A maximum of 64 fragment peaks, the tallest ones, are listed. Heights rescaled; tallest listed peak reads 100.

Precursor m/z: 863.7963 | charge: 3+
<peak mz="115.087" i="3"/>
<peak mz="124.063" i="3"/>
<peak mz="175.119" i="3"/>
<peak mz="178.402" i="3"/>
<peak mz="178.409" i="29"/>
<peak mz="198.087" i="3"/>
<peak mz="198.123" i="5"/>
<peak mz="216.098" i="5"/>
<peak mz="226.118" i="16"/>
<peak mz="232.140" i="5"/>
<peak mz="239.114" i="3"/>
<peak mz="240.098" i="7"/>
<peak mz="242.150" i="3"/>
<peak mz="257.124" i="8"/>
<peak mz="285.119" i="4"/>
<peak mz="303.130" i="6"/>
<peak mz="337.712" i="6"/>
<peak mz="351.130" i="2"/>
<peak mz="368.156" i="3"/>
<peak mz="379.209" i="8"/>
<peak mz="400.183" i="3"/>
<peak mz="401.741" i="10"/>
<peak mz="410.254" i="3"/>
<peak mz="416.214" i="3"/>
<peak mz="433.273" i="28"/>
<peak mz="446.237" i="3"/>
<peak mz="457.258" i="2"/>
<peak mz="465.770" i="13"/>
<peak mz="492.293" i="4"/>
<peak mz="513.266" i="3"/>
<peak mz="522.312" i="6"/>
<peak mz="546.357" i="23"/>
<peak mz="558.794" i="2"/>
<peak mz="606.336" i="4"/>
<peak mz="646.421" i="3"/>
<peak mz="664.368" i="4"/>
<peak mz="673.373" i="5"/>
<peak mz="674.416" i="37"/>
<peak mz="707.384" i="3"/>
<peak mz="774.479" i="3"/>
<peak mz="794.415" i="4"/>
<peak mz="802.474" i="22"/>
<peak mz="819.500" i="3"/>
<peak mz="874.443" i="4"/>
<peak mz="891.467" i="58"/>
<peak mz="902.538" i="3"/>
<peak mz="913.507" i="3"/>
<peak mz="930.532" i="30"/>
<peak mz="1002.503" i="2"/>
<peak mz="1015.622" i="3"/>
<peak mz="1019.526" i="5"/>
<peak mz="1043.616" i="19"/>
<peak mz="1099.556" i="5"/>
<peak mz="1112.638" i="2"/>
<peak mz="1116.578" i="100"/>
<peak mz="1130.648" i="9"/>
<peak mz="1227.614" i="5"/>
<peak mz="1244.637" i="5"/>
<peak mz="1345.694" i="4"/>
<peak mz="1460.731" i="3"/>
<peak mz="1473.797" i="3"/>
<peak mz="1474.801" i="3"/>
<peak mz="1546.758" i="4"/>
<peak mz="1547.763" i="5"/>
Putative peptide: [TMTpro]-QLQQQLSNTQPQPSTNIFGR
Probability correct: 99%
Formula: C105[13C]7H182N32[15N]2O36
Calculated monoisotopic mass: 2588.3632 Da
Matched intensity: 81%
Backbone bonds with an ion: 19 of 19
Protein match: Mediator of RNA polymerase II transcription subunit 12 (MED12, Q93074)
Residues: 2157-2176
Stretches of unproven order: none
Ion assignments: 175.119 (y1) | 232.140 (y2) | 379.209 (y3) | 492.293 (y4) | 606.336 (y5) | 707.384 (y6) | 794.415 (y7) | 891.467 (y8) | 446.237 (y8 2+) | 1019.526 (y9) | 1116.578 (y10) | 558.794 (y10 2+) | 1244.637 (y11) | 1345.694 (y12) | 1546.758 (y14) | 433.273 (b1) | 546.357 (b2) | 674.416 (b3) | 802.474 (b4) | 930.532 (b5) | 1043.616 (b6) | 1130.648 (b7) | 1473.797 (b10) | 874.443 (y8-NH3) | 1002.503 (y9-NH3) | 1099.556 (y10-NH3) | 1227.614 (y11-NH3) | 913.507 (b5-NH3) | 1112.638 (b7-H2O) | 646.421 (a3) | 774.479 (a4) | 902.538 (a5) | 1015.622 (a6) | 198.087 (int. NT-H2O) | 198.123 (int. QP-CO) | 216.098 (int. NT) | 226.118 (int. QP) | 242.150 (int. LQ) | 257.124 (int. QQ) | 285.119 (int. SNT-H2O) | 303.130 (int. SNT) | 400.183 (int. PSTN) | 416.214 (int. LSNT) | 513.266 (int. PSTNI) | 1474.801 (b10 isotope) | 1547.763 (y14 isotope)

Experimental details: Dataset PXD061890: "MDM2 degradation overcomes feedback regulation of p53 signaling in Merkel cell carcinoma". The specimen is from Homo sapiens. Cleaved with trypsin. Instrument: Orbitrap Fusion Lumos, HCD.